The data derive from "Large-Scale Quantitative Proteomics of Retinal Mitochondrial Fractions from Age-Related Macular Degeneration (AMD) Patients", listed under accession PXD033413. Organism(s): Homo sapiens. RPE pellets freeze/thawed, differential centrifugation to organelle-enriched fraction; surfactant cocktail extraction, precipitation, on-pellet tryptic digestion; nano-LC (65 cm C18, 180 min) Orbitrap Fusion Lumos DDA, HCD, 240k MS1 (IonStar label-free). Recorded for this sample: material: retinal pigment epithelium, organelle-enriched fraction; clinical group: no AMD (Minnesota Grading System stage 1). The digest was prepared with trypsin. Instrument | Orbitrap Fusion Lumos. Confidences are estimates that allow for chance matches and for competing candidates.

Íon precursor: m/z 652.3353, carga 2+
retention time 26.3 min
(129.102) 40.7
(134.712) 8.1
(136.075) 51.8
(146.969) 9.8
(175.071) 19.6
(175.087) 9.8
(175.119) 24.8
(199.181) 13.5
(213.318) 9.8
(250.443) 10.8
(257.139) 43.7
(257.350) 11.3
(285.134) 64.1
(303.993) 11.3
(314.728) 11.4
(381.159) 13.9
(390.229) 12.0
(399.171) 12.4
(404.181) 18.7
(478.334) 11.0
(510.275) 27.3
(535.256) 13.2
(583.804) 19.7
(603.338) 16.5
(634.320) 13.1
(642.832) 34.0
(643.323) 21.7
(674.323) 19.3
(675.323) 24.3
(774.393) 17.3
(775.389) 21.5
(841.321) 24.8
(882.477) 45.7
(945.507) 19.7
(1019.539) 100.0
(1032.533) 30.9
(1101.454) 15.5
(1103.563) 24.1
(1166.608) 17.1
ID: HFHNTLEHLR (very likely)
Formula: C58H86N20O15; Calculated mass: 1302.6582 Da; Explained intensity: 42%; Backbone bonds with an ion: 4 of 9; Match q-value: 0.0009; Protein: Vacuolar protein sorting-associated protein 35 (VPS35, Q96QK1); Organism: Homo sapiens; Order not fixed by the main ion series: N4-L9
Annotated peaks:
1019.539 y8
285.134 b2
882.477 y7
257.139 a2
510.275 y8 2+
175.119 y1
643.323 p-H2O 2+
583.804 y9 2+
404.181 b3-H2O
1166.608 y9